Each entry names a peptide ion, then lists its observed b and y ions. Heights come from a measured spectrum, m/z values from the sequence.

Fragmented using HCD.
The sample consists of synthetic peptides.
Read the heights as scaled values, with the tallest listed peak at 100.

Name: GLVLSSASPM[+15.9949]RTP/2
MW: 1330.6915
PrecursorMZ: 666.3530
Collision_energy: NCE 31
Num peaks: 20
116.07 11 y1
171.11 34 b2
217.12 4 y2
270.18 100 b3
373.22 5 y3
383.27 10 b4
470.30 7 b5
520.25 2 y4
531.77 3 y10 2+
557.33 2 b6
617.31 41 y5
628.37 2 b7
704.34 38 y6
775.38 22 y7
862.41 32 y8
949.44 61 y9
1062.52 23 y10
1115.59 2 b11
1161.59 3 y11
1216.64 3 b12

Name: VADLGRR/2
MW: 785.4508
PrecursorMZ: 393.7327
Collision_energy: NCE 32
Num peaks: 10
171.11 12 b2
175.12 33 y1
251.17 100 y4 2+
286.14 12 b3
308.68 9 y5 2+
344.20 26 y6 2+
501.33 8 y4
612.35 3 b6
616.35 12 y5
687.39 10 y6

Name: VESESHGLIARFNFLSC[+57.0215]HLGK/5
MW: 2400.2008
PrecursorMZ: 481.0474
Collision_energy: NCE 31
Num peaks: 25
147.11 18 y1
204.13 28 y2
227.64 8 y4 2+
229.12 28 b2
307.66 3 y5 2+
317.22 29 y3
351.17 14 y6 2+
407.72 4 y7 2+
454.28 24 y4
521.61 4 y13 3+
538.27 3 y9 2+
578.32 5 y15 3+
624.00 27 y16 3+
653.01 21 y17 3+
663.84 6 b12 2+
696.03 5 y18 3+
701.34 100 y6
725.04 12 y19 3+
725.37 41 y12 2+
781.92 18 y13 2+
794.40 4 b14 2+
814.42 16 y7
838.46 3 y14 2+
866.97 30 y15 2+
894.46 3 b16 2+

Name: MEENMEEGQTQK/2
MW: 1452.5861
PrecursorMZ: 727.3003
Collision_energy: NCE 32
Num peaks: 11
147.11 19 y1
261.09 100 b2
376.22 34 y3
390.13 17 b3
504.18 16 b4
561.30 53 y5
690.34 44 y6
819.38 66 y7
950.42 49 y8
1064.47 45 y9
1193.51 33 y10

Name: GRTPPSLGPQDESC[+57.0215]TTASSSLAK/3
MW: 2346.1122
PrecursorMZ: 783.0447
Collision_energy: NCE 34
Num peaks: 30
147.11 13 y1
214.13 9 b2
218.15 17 y2
315.18 22 b3
331.23 9 y3
383.71 4 b8 2+
412.23 4 b4
418.27 11 y4
505.30 16 y5
513.25 4 y10 2+
592.33 34 y6
596.32 36 b6
618.30 6 b12 2+
663.37 30 y7
709.40 61 b7
764.41 35 y8
766.42 100 b8
791.36 7 y15 2+
792.36 10 b15 2+
863.47 4 b9
865.46 36 y9
991.53 17 b10
1025.49 25 y10
1106.56 16 b11
1112.53 31 y11
1235.60 8 b12
1241.57 13 y12
1322.63 4 b13
1356.59 15 y13
1484.65 4 y14